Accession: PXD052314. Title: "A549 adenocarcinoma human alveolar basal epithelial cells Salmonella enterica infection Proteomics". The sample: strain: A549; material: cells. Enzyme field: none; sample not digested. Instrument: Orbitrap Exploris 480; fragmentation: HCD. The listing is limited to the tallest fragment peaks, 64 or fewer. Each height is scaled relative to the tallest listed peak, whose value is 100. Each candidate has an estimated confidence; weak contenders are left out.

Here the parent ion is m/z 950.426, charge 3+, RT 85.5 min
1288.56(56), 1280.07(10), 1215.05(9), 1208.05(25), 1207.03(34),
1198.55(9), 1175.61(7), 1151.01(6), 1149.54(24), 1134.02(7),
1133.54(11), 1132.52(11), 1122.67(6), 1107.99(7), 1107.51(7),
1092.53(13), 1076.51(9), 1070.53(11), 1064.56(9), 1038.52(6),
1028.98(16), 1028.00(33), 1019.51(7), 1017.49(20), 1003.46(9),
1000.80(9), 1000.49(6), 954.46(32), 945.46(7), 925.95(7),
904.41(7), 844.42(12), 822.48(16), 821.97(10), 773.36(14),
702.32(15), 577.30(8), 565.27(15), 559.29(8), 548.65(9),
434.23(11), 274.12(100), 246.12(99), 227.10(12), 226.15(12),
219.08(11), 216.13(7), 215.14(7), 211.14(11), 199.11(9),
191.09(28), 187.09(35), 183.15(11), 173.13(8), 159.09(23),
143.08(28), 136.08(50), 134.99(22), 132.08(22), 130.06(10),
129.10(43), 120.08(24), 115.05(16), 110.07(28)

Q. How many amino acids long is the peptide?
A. Residues: 24.

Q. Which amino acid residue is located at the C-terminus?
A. Glutamate, symbol E.

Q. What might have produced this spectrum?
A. SWYDNEFGYSNRVVDLMAHMASKE
Probability: 0.99
Alternative assignments: none close

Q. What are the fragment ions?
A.
- 110.07: immonium H
- 120.08: immonium F
- 136.08: immonium Y
- 159.09: immonium W
- 216.13: internal-SK
- 246.12: a2
- 274.12: b2
- 434.23: y4
- 565.27: y5
- 702.32: y6
- 773.36: y7
- 844.42: y15²⁺
- 904.41: y8
- 925.95: y16²⁺
- 945.46: y17-H2O²⁺
- 954.46: y17²⁺
- 1017.49: y9
- 1028.00: y18²⁺
- 1092.53: y19²⁺
- 1132.52: y10
- 1134.02: b19-H2O²⁺
- 1149.54: y20²⁺
- 1198.55: y21-NH3²⁺
- 1280.07: y22-NH3²⁺

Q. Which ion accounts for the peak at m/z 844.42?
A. Peak at m/z 844.42, assigned y15²⁺: the last 15 residues (SNRVVDLMAHMASKE), charge 2+.

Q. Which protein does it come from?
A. Glyceraldehyde-3-phosphate dehydrogenase (GAPDH, P04406, Homo sapiens), residues 312 to 335.

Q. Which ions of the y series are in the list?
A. y4, y5, y6, y7, y8, y9, y10, y15, y16, y17, y18, y19 and y20.